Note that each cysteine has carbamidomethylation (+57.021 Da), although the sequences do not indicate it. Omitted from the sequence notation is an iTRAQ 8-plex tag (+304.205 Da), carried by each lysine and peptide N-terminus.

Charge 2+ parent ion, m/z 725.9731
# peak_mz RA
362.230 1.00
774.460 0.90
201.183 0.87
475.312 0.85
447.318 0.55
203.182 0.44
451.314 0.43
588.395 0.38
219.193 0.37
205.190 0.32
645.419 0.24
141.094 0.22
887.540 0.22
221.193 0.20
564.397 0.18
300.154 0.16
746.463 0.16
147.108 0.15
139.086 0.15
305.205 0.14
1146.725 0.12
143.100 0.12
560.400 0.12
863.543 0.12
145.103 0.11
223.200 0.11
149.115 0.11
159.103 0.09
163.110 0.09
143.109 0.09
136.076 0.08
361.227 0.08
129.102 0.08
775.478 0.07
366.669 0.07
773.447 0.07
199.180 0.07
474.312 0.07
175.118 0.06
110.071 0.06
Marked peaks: 451.314 [y1 +K] | 564.397 [y2 +I] | 863.543 [y5 +GEI] | 362.230 [b1 +G] | 475.312 [b2 +L] | 588.395 [b3 +I] | 645.419 [b4 +G] | 774.460 [b5 +E] | 887.540 [b6 +I] | 447.318 [a2] | 560.400 [a3] | 746.463 [a5] | 300.154 [int IGE]
Putative IDs:
1. GLIGEIIK: 99%
Modifications: only the fixed ones | Bonds covered: 7 of 7 | Taxon: Phaeodactylum tricornutum | Neutral mass: 1449.932 Da

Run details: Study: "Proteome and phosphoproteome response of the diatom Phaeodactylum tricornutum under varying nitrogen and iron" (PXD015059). The analysed material came from Phaeodactylum tricornutum. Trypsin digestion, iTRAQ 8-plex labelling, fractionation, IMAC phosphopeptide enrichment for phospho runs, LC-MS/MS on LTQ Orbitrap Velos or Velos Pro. The proteins had been digested by trypsin. Run on LTQ Orbitrap Velos.